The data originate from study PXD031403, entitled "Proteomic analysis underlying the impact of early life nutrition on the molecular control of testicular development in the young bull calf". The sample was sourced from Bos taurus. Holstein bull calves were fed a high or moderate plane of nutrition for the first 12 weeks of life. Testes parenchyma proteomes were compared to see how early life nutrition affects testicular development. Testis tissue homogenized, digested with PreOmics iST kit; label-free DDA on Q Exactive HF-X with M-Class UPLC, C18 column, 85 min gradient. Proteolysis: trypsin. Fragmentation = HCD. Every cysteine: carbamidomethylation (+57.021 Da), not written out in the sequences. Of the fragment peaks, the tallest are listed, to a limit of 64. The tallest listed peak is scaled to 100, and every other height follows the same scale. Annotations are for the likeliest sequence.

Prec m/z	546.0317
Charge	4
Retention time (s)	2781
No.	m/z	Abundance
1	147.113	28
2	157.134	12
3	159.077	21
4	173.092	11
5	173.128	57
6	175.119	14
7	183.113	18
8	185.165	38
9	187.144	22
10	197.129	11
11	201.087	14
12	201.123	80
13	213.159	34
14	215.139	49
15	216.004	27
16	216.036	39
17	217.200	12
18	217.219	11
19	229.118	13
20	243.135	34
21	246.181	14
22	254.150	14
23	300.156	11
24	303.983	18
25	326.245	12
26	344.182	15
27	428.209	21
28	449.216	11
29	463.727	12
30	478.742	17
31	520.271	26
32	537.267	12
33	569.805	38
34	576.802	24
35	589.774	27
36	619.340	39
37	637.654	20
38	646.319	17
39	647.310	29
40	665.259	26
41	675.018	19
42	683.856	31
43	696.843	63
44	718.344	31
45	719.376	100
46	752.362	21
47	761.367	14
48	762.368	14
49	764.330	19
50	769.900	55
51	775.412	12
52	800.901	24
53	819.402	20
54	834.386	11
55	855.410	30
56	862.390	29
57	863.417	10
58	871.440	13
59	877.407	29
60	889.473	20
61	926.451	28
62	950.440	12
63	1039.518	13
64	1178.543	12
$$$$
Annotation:
147.113 → y1 +K
478.742 → y7++
576.802 → y9++ +PV
800.901 → y13++
675.018 → y17+++
159.077 → b2 +SA
254.150 → b3-H2O
ID: SALTAHPVHDPVHMYQLHK
Confidence: 90%
Molecular formula: C98H149N29O26S
Calculated mass: 2180.0949 Da
Precursor mass error: +1.3 ppm
Intensity explained: 9%
Cleavages seen: 5 of 18
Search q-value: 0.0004
From protein: Hexosyltransferase (CHPF, E1BMM8)
Position in protein: 320-338
Protein's organism: Bos taurus
Observed mass: 2180.098 Da